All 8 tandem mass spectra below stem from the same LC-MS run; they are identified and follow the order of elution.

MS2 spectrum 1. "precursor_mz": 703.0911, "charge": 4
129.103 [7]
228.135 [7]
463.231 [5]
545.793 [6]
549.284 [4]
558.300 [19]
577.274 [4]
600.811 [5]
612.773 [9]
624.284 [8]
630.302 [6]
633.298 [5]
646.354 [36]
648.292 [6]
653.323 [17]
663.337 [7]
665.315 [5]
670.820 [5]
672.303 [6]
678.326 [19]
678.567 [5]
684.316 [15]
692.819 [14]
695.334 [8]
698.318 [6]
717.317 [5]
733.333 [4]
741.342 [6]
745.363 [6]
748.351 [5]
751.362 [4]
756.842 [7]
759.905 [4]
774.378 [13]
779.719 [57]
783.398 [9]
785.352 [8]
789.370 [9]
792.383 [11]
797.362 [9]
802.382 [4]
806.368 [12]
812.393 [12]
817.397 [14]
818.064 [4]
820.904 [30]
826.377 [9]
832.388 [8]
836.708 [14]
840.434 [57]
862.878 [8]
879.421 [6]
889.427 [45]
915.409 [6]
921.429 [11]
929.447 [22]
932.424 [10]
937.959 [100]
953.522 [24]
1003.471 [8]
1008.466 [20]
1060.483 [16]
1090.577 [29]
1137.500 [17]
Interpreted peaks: 937.959: y18^2, 779.719: y22^3, 840.434: y8, 889.427: y17^2, 646.354: y6, 820.904: y16^2, 1090.577: y10, 953.522: y9, 929.447: y18-NH3^2, 812.393: y16-NH3^2, 129.103: a2, 228.135: b3, 545.793: y10^2, 670.820: b14^2, 463.231: PVEH internal, 600.811: y11-H2O^2, 633.298: b13-H2O^2
Putative peptide: GVAMNPVEHPHGGGNHQHIGHPSTVSR, probability 90%
Monoisotopic mass: 2808.3375 Da
Precursor mass error: -0.8 ppm
Taxon: Toxoplasma gondii

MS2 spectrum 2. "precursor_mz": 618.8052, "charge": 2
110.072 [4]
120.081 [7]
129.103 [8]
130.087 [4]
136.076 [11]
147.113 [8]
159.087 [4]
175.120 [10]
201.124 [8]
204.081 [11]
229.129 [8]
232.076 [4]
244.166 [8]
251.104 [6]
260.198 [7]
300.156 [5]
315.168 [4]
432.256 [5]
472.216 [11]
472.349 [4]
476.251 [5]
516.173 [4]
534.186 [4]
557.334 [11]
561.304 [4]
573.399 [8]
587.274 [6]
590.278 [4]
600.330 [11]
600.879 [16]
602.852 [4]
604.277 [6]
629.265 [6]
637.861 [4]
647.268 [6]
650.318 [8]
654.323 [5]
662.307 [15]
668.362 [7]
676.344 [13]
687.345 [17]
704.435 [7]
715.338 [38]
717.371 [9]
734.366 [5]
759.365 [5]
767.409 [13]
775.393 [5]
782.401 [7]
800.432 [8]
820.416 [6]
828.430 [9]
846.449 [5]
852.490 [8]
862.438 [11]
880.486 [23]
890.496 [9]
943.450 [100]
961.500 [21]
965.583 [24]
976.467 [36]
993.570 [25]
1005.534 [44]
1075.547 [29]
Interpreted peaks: 1005.534: y9, 204.081: a2, 890.496: y8, 129.103: y1-H2O, 147.113: y1, 573.399: y5, 260.198: y2, 704.435: y6, 232.076: b2, 130.087: y1-NH3, 472.349: y4
Putative peptide: C[+57.0215]ADDAMTLVLK, probability 90%
Monoisotopic mass: 1235.5890 Da
Precursor mass error: +5.5 ppm
Taxon: Homo sapiens

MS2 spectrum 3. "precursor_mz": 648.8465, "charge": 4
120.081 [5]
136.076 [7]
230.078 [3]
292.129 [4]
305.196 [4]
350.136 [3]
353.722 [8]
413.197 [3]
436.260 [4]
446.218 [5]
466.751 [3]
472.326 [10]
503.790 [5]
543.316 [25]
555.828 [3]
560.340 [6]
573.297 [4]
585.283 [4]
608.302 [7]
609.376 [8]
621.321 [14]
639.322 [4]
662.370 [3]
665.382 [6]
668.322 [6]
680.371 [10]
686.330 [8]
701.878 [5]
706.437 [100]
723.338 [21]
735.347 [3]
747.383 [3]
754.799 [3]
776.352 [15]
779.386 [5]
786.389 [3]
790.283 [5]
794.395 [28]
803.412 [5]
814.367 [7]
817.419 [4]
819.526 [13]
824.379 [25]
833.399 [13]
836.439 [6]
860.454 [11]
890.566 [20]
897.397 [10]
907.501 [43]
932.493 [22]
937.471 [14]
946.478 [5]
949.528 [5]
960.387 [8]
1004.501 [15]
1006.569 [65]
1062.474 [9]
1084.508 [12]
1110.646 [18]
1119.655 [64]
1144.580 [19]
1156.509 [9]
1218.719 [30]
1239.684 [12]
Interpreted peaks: 1006.569: y9, 1119.655: y10, 907.501: y8, 1218.719: y11, 543.316: y5, 1239.684: y23^2, 897.397: b9-H2O, 680.371: y6, 1062.474: b10, 814.367: b8, 560.340: y10^2, 665.382: y12-NH3^2, 503.790: y9^2, 120.081: immonium F, 585.283: PAKGC[+57.0215]A internal, 230.078: b2, 662.370: y6-H2O
Putative peptide: NDPAKGC[+57.0215]ATFLAQVIVLNHPGEIK, probability 90%
Monoisotopic mass: 2591.3530 Da
Precursor mass error: +1.5 ppm
Taxon: Toxoplasma gondii

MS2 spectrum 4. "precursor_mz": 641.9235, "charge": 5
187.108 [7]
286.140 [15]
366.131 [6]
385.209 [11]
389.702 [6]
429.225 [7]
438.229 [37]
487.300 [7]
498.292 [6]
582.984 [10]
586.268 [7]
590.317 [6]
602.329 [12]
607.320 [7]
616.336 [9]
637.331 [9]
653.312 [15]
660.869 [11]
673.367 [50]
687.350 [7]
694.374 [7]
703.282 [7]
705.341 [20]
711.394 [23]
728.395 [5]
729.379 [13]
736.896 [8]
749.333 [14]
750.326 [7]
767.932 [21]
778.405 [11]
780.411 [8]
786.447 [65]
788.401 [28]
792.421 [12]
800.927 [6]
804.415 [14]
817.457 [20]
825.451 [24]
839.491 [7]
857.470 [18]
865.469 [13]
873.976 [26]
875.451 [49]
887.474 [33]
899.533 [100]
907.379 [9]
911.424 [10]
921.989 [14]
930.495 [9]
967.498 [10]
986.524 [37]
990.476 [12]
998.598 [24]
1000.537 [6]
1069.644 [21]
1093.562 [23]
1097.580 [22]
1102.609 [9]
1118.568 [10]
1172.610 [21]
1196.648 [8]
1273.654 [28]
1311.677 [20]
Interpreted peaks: 875.451: y7, 986.524: y16^2, 438.229: y7^2, 1093.562: y18^2, 857.470: y14^2, 921.989: y15^2, 729.379: y18^3, 990.476: y8, 792.421: y13-NH3^2, 778.405: y6, 1118.568: y9, 616.336: y10^2, 907.379: b9, 736.896: y12^2, 429.225: y7-H2O^2, 607.320: y10-H2O^2, 366.131: b3, 389.702: y6^2, 800.927: y13^2, 728.395: y12-NH3^2
Putative peptide: SYDLNADGAIDVEELQQIIKDPHSHEIR, probability 90%
Monoisotopic mass: 3204.5687 Da
Precursor mass error: +3.9 ppm
Taxon: Toxoplasma gondii
Probably co-isolated: DVAVLLADALQR [z=2] - 286.140: b3, 385.209: b4, 487.300: y4, 498.292: b5, 602.329: y5, 673.367: y6, 786.447: y7, 899.533: y8, 998.598: y9, 1069.644: y10

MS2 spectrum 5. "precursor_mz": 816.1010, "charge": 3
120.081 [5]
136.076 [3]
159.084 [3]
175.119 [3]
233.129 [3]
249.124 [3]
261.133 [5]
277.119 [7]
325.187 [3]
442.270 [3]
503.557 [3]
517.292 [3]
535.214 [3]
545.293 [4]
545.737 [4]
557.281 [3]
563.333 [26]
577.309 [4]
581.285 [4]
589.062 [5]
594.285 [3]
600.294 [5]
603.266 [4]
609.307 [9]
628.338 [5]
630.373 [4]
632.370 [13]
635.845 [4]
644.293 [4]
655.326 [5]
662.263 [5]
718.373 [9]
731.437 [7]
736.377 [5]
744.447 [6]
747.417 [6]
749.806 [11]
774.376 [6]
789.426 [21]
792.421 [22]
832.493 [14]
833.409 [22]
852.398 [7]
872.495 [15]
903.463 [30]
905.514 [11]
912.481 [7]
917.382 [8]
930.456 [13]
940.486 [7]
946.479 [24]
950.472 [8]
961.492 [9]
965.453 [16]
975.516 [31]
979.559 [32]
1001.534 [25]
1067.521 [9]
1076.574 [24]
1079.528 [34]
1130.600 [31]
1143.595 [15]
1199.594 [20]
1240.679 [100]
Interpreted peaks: 1130.600: y10, 1001.534: b8, 946.479: y8, 833.409: y7, 1199.594: b10-H2O, 872.495: b7, 609.307: b10^2, 718.373: y6, 600.294: b10-H2O^2, 630.373: b5
Putative peptide: KLM[+15.9949]QLLEEDTVAILDSQLNEK, probability 90%
Monoisotopic mass: 2445.2673 Da
Precursor mass error: +5.7 ppm
Taxon: Toxoplasma gondii
Probably co-isolated: FEIPYFTVSGITVR [z=2] - 175.119: y1, 277.119: b2, 632.370: y6, 731.437: y7, 832.493: y8, 979.559: y9

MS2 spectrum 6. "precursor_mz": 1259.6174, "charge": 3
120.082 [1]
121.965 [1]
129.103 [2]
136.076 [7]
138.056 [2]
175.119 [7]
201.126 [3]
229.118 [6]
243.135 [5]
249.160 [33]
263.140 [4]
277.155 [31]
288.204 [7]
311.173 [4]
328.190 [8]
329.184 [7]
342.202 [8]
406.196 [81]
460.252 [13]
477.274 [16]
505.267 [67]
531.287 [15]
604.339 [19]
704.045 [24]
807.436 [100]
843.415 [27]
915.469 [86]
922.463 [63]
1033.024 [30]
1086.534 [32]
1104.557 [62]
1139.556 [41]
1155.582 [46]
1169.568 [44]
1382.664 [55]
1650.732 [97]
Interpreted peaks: 807.436: y6, 406.196: b3, 505.267: b4, 922.463: y7, 1382.664: y11-CH4SO, 249.160: a2, 277.155: b2, 604.339: b5, 477.274: a4, 531.287: y4, 342.202: LEV internal, 329.184: LNT internal, 136.076: immonium Y, 288.204: y2, 175.119: y1, 229.118: EV internal, 243.135: LE internal, 311.173: LNT-H2O internal
Putative peptide: YLEVVLNTLQQASQAQVDKSDYDM[+15.9949]VDYLNELR, probability 90%
Monoisotopic mass: 3775.8251 Da
Precursor mass error: +1.4 ppm
Taxon: Homo sapiens

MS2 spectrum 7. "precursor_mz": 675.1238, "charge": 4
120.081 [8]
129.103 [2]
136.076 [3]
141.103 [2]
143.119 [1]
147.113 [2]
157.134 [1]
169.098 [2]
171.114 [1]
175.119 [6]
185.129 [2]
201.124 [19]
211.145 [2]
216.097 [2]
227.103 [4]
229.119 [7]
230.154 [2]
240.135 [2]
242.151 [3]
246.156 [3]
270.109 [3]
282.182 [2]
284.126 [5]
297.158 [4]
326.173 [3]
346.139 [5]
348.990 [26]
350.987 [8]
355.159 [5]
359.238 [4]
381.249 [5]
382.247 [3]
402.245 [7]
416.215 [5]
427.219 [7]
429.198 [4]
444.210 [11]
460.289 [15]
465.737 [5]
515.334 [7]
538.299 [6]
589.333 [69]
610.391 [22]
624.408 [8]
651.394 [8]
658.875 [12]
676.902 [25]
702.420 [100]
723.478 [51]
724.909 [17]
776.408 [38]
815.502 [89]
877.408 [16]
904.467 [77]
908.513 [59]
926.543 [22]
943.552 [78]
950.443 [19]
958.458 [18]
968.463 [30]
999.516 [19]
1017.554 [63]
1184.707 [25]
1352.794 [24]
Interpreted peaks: 904.467: y7, 1017.554: y8, 723.478: b7, 776.408: y6, 610.391: b6, 120.081: immonium F, 515.334: y4, 402.245: y3, 175.119: y1, 381.249: APLV internal, 284.126: GPE internal, 429.198: IAED internal, 326.173: PEV internal, 282.182: APL internal, 230.154: b2
Putative peptide: TKAPLVLIAEDFGPEVLQTC[+57.0215]IINR, probability 90%
Monoisotopic mass: 2696.4571 Da
Precursor mass error: +3.3 ppm
Taxon: Toxoplasma gondii
Probably co-isolated: DLSGAVEPAAGLQLLETLAR [z=3] - 229.119: b2, 246.156: y2, 359.238: y3, 444.210: b5, 460.289: y4, 589.333: y5, 702.420: y6, 815.502: y7, 1184.707: y11, 1352.794: y13

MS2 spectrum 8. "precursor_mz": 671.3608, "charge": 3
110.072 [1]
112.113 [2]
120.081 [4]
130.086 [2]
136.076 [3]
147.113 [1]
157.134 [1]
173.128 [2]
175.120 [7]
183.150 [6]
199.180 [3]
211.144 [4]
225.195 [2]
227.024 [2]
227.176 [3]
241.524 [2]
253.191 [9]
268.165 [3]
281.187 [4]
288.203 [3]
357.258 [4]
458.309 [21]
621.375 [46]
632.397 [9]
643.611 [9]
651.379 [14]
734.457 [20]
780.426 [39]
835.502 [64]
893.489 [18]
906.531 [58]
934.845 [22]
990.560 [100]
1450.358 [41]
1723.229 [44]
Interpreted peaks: 835.502: y7, 906.531: y8, 621.375: y5, 458.309: y4, 734.457: y6, 175.120: y1, 288.203: y2, 136.076: immonium Y
Putative peptide: GAGGYGMAATGVIATLYGLLR, probability 90%
Monoisotopic mass: 2011.0561 Da
Precursor mass error: +2.2 ppm

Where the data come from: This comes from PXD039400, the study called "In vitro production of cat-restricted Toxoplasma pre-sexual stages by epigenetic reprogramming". Organisms in this study: Homo sapiens and Toxoplasma gondii RH. The study tests whether the transcription factors AP2XII-1 and AP2XI-2 repress merozoite genes in Toxoplasma tachyzoites. Human fibroblasts were infected with an RH strain in which both factors carry auxin-inducible degrons. The cells were treated with indole-3-acetic acid for 24, 32 or 48 h or mock-treated, and whole-proteome changes were measured in three biological replicates per condition. Conditions of this sample: strain: RH AP2XII-1 mAID / AP2XI-2 mAID; material: infected human foreskin fibroblast cells; genotype: AP2XII-1 and AP2XI-2 conditional double knockdown (auxin-inducible degron); treatment: indole-3-acetic acid (AP2 depletion); time: 48 h; medium: DMEM with 10% fetal bovine serum. Enzyme used for proteolysis: trypsin. Mass spectrometer used: Q Exactive HF.